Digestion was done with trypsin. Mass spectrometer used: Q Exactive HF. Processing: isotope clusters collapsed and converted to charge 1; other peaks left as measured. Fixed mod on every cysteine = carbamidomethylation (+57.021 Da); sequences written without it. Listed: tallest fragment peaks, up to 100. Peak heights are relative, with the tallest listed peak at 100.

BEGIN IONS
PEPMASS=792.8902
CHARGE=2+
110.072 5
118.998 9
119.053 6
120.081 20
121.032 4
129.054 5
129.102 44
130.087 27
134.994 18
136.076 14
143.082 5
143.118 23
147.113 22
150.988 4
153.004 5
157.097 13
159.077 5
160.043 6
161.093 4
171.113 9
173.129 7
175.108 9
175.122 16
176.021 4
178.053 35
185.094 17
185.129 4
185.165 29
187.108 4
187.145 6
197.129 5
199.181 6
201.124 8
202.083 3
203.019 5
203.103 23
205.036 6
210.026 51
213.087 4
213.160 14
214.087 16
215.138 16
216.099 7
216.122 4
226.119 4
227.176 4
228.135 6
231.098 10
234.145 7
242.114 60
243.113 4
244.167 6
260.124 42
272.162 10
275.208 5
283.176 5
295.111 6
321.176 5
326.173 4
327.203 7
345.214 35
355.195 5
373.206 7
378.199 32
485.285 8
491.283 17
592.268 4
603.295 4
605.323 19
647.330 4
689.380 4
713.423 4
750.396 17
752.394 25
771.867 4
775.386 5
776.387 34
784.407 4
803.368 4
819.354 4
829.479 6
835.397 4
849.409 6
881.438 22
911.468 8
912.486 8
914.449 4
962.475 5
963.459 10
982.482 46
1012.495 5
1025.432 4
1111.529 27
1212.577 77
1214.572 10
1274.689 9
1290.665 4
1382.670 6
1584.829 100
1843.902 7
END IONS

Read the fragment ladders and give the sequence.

The precursor m/z of 792.8902 at charge 2+ translates to a neutral mass of 1583.766 Da.

For the y series, read from the C-terminus and start from water plus a proton (19.018):
y1 147.113: +128.095 = K
y2 234.145: +87.032 = S
y3 321.176: +87.031 = S
y4 378.199: +57.023 = G
y5 491.283: +113.084 = L/I
y6 605.323: +114.040 = N
y7 752.394: +147.071 = F
y8 881.438: +129.044 = E
y9 982.482: +101.044 = T
y10 1111.529: +129.047 = E
y11 1212.577: +101.048 = T
y13 1382.670: +170.093 = maybe A + V, or G + L/I; order not shown
How far from the last y ion to MH+? 202.10 = perhaps T + T

Starting from a proton (1.007), the b series reads from the N-terminus:
b2 203.103: +202.096 = maybe A + M, or T + T; order not shown
b3 260.124: +57.021 = G
b4 373.206: +113.082 = L/I
b6 603.295: +230.089 = maybe E + T, or M + V; order not shown

These steps get as far as [gap 202.096]GLTETEFNLGSSK, leaving the gaps open. Any L could be I.

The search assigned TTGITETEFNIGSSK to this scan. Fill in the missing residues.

TT weighs 202.095, for the gap of 202.096.
The peptide's calculated mass is 1583.768 Da.

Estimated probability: 0.99
Peak labels: 1212.577 (y(11)); 242.114 (b(3)-H2O); 982.482 (y(9)); 129.102 (y(1)-H2O); 260.124 (b(3)); 345.214 (a(4)); 378.199 (y(4)); 130.087 (y(1)-NH3); 1111.529 (y(10)); 752.394 (y(7)); 203.103 (b(2)); 881.438 (y(8)); 147.113 (y(1)); 120.081 (F immonium); 605.323 (y(6)); 491.283 (y(5)); 185.094 (b(2)-H2O); 272.162 (internal TGI); 175.108 (a(2)); 234.145 (y(2)); 373.206 (b(4)); 1382.670 (y(13)); 355.195 (b(4)-H2O); 321.176 (y(3)); 603.295 (b(6))